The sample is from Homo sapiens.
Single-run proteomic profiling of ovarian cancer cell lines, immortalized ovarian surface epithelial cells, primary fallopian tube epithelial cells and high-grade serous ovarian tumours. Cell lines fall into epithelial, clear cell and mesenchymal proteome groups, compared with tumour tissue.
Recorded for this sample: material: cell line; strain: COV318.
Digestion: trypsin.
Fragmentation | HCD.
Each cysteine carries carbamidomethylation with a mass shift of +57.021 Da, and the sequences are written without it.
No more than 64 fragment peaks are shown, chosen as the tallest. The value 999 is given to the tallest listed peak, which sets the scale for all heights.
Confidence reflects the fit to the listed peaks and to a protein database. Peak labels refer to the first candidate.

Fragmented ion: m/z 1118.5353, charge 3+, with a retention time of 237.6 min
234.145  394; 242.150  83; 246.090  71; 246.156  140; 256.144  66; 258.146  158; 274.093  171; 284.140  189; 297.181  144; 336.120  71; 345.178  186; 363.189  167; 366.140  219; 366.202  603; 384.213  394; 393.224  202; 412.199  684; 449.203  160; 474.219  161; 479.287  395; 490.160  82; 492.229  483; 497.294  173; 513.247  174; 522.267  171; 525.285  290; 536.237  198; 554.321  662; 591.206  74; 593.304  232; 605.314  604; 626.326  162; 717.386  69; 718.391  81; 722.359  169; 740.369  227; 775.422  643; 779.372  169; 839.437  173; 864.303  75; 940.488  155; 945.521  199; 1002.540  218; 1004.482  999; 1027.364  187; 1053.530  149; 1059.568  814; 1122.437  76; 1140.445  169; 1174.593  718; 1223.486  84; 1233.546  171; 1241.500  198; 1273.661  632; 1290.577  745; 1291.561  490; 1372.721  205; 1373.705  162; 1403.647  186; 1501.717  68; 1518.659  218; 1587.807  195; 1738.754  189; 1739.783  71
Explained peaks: {"y2 +SK": 234.145, "y3 +E": 363.189, "y4 +E": 492.229, "y5 +I": 605.314, "y6 +I": 718.391, "y7 +G": 775.422, "y9 +GI": 945.521, "y10 +G": 1002.540, "y11 +G": 1059.568, "y12 +D": 1174.593, "y13 +V": 1273.661, "y14 +V": 1372.721, "y16 +SQ": 1587.807, "b2 +MN": 246.090, "b4 +ED": 490.160, "b5 +T": 591.206, "b8 +GTD": 864.303, "b9 +Y": 1027.364, "b10 +I": 1140.445, "b11 +T": 1241.500, "y3-H2O": 345.178, "y4-H2O": 474.219, "b10-H2O": 1122.437, "b11-H2O": 1223.486, "PWQ internal": 412.199, "TPWQ internal": 513.247, "PWQLSQ internal": 740.369}
Likeliest peptide: MNEDTGTDYITPWQLSQVVDGGGIGIIEESK selected as M+1
ID confidence: leaning
Close rivals: MNEDTGTDYITPWQ[+0.9840]LSQVVDGGGIGIIEESK (doubtful)
From protein: Prostaglandin reductase 2 (PTGR2, Q8N8N7) | Residues: 56-86 | Precursor neutral mass: 3352.584 Da (M+1 peak)